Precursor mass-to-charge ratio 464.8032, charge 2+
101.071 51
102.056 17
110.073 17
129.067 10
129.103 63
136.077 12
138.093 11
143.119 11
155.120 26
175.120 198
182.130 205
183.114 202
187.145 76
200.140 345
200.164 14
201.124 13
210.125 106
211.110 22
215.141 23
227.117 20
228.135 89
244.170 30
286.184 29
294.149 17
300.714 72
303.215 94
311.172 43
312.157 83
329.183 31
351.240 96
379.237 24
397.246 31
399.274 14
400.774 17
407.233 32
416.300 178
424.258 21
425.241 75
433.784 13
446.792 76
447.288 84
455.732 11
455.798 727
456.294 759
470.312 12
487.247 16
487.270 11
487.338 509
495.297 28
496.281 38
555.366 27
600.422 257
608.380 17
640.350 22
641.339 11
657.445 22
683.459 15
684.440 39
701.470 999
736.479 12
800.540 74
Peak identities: 175.120: y1 +R; 303.215: y2 +K; 416.300: y3 +I; 487.338: y4 +A; 244.170: y4^2; 600.422: y5 +L; 300.714: y5^2; 701.470: y6 +T; 351.240: y6^2; 800.540: y7 +V; 400.774: y7^2; 228.135: b2 +QV; 329.183: b3 +T; 399.274: y3-NH3; 470.312: y4-NH3; 683.459: y6-H2O; 684.440: y6-NH3; 210.125: b2-H2O; 211.110: b2-NH3; 311.172: b3-H2O; 312.157: b3-NH3; 424.258: b4-H2O; 425.241: b4-NH3; 495.297: b5-H2O; 496.281: b5-NH3; 608.380: b6-H2O; 736.479: b7-H2O; 101.071: a1; 200.140: a2; 455.798: parent-H2O^2; 456.294: parent-NH3^2; 183.114: int VT-H2O; 187.145: int TL-CO; 201.124: int VT; 215.141: int TL
Hits:
  QVTLAIKR - confident, 99%
Precursor error: +5.7 ppm
Share of listed intensity explained: 87%
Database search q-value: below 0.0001
Source protein: Small ribosomal subunit protein bS18 (rpsR, A0A8S0W1R9)
Measured neutral mass: 927.592 Da
Order taken from the database: none

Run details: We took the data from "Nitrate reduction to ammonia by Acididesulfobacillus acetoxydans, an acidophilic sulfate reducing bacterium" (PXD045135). Sample: Acididesulfobacillus acetoxydans. The sample: strain: DSM 29876; material: cells; medium: anoxic basal medium with glycerol and yeast extract; time: mid-exponential phase; treatment: sulfate as electron acceptor (20 mM sulfate). Proteins were digested with trypsin. MS/MS on Orbitrap Exploris 480, fragmentation by HCD.